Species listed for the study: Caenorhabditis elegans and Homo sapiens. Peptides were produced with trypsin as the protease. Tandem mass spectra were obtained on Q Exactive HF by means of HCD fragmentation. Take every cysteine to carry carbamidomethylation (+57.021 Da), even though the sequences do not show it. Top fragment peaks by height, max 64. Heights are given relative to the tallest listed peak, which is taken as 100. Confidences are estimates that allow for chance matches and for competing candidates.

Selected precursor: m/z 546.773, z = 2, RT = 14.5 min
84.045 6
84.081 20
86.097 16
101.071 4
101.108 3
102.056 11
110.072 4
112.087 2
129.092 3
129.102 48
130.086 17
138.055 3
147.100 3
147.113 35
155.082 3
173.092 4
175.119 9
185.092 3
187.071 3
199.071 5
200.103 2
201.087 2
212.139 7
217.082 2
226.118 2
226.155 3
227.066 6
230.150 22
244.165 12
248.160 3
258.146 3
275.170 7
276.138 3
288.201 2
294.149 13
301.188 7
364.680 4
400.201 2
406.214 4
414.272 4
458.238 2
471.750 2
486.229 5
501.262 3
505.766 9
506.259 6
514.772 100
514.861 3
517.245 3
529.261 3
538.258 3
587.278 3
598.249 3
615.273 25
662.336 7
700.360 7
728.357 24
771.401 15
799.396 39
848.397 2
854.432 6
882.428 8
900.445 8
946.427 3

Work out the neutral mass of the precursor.
Mass (neutral) 1091.531 Da, computed as (m/z − 1.00728) × 2.

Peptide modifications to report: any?
The answer is yes: oxidation on M8.

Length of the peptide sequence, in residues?
It contains 9 residues.

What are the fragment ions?
y1 147.11
y2 294.15
b4 486.23
b5 615.27
b6 728.36
b6^2 364.68
b7 799.40
b7^2 400.20
b8 946.43
y1-H2O 129.10
y1-NH3 130.09
y2-CH4SO 230.15
y2-H2O 276.14
y3-CH4SO 301.19
y4-CH4SO 414.27
b5-NH3 598.25
b8-CH4SO 882.43
a4 458.24
a5 587.28
a6 700.36
a7 771.40
prec-CH4SO^2 514.77
prec-NH3^2 538.26
immonium E-H2O 84.05
immonium K-NH3 84.08
immonium L/I 86.10
immonium K 101.11
immonium E 102.06
immonium R-NH3 112.09

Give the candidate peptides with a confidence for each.
* RAEEELAM[Oxidation]K (confidence 0.99)